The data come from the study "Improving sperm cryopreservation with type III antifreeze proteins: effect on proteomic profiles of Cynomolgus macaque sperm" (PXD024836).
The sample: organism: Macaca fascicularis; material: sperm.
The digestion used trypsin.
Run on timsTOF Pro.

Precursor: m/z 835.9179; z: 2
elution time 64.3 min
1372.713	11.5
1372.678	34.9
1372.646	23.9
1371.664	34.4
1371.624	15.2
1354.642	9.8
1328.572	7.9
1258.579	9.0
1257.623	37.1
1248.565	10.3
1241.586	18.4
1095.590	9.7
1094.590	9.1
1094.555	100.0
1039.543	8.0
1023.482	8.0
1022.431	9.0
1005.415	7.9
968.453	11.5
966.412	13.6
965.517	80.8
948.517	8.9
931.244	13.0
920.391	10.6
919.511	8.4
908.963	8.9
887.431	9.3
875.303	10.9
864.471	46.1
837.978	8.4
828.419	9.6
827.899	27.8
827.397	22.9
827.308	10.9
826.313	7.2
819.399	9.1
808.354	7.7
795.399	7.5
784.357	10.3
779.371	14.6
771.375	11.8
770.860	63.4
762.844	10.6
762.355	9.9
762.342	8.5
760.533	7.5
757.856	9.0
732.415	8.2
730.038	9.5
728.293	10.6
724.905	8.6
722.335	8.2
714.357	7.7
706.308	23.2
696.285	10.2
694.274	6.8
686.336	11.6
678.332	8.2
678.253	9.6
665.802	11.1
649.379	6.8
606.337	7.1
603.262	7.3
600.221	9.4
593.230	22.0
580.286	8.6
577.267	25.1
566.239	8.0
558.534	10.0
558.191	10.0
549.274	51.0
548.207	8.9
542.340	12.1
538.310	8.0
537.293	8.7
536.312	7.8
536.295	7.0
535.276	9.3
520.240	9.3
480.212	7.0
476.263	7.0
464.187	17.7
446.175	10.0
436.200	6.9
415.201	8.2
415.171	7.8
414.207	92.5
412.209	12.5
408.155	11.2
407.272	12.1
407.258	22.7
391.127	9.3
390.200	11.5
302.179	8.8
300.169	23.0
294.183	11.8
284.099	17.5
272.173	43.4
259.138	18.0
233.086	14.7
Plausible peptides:
* LWNYETNTLELFK 50%
* IWNYETNTLELFK 50%
These differ only by I and L, which have the same mass.
Precursor neutral mass: 1669.821 Da
Peaks accounted for for the leading candidate:
272.173: a2
294.183: y2
300.169: b2
390.200: internal-ELF
407.272: y3
414.207: b3
464.187: internal-WNY
536.312: y4
549.274: a4
577.267: b4
593.230: internal-WNYE
649.379: y5
686.336: y11 2+
706.308: b5
732.415: y6-H2O
770.860: y12-NH3 2+
779.371: y12 2+
827.397: parent-NH3 2+
827.899: parent-NH3 2+ iso1
864.471: y7
948.517: y8-NH3
965.517: y8
1005.415: b8-NH3
1022.431: b8
1094.590: y9
1095.590: y9 iso1
1257.623: y10
1354.642: y11-NH3
1371.664: y11
1372.678: y11 iso1